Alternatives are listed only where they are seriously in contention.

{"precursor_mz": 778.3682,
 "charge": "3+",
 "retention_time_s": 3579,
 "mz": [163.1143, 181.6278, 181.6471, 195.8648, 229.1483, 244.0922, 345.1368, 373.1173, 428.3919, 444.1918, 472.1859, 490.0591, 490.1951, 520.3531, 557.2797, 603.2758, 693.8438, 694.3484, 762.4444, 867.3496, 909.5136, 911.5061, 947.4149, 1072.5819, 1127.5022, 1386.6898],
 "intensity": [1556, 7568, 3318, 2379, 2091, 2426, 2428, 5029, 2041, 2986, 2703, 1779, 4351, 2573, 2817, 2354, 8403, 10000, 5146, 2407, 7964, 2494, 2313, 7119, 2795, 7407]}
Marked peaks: 244.0922 b2 | 345.1368 TNE internal | 373.1173 b3-H2O | 472.1859 b4-H2O | 490.1951 b4 | 520.3531 y4 | 603.2758 b5 | 693.8438 y11^2 | 694.3484 y11^2+i | 762.4444 y6 | 909.5136 y7 | 947.4149 b8 | 1072.5819 y8 | 1386.6898 y11
Candidate sequences:
#1 ENM[+15.9949]VITNEPGC[+57.0215]YFNQFLIK (0.90)
Modified residues: oxidation on M3 and carbamidomethylation on C11
Elemental formula: C104H157N25O32S2
Theoretical neutral mass: 2332.0868 Da
Error: -1.7 ppm
Matched intensity: 67%
Backbone bonds with an ion: 8 of 18
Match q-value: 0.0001
Protein match: Uncharacterized peptidase YFR006W (YFR006W, P43590)
Location: 445-463
Precursor neutral mass: 2332.083 Da

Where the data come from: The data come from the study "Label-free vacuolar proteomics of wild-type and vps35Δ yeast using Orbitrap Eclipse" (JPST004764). The analysed material came from Saccharomyces cerevisiae. Experimental condition: strain: BY4741; material: isolated vacuoles; genotype: vps35 deletion; time: stationary phase. The proteins had been digested by trypsin. Acquisition details: instrument Orbitrap Eclipse, fragmentation HCD.